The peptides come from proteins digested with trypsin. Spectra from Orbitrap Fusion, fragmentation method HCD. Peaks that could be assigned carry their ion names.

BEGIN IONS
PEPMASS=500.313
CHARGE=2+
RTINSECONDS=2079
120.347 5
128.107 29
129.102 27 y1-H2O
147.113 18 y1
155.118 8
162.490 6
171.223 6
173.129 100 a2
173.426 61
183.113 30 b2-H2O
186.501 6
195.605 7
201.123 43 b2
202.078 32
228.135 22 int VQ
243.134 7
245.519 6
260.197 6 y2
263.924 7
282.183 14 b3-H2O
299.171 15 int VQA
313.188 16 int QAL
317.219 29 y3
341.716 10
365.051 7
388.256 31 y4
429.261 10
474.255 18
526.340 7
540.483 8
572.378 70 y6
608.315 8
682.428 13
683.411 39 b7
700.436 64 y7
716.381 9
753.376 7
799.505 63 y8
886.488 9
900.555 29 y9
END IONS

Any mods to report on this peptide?
No, nothing to report.

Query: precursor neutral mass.
Taking the proton mass 1.00728 off the m/z and then multiplying by 2 gives 998.611 Da.

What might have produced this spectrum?
VTVQALAGLK
Conf.: 0.99

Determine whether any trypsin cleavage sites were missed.
No missed cleavages.